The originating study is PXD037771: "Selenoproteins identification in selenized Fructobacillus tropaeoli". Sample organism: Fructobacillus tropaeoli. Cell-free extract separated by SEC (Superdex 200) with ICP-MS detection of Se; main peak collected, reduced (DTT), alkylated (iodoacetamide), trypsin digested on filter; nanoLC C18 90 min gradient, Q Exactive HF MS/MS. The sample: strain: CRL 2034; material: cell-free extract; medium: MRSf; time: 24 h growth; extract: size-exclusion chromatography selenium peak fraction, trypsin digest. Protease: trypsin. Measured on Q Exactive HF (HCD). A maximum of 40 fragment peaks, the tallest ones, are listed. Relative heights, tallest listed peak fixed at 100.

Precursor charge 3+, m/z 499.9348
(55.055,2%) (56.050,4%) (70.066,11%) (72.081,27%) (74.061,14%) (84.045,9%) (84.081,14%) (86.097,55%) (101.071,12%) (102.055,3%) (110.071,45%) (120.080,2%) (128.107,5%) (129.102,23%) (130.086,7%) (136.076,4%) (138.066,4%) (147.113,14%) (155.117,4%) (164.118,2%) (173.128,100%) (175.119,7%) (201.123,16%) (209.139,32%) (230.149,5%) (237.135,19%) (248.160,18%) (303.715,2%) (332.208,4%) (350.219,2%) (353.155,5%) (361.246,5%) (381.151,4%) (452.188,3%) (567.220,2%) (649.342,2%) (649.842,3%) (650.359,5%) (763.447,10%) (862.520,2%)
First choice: TVAGDHADVSAIITK
Reliability: fairly confident
Formula: C64H108N18O23; Theoretical neutral mass: 1496.7835 Da; Mass error: -0.6 ppm; Measured neutral mass: 1496.783 Da; Residues whose order the peaks leave open: T1-V2, A3-I12
What each peak is: immonium V 72.08; y1++ 74.06; immonium K-NH3 84.08; immonium L/I 86.10; immonium H 110.07; y1-H2O 129.10; y1-NH3 130.09; y1 147.11; a2 173.13; b2 201.12; y2-H2O 230.15; y2 248.16; y3 361.25; AGDH internal 381.15; y13++ 649.34; y13++ isotope 649.84
Another precursor seems to contribute: HVIFNTIR, charge 2, m/z 500.29; its peaks: y1 175.12; b2 237.14; b3 350.22; y5 650.36; y6 763.45; y7 862.52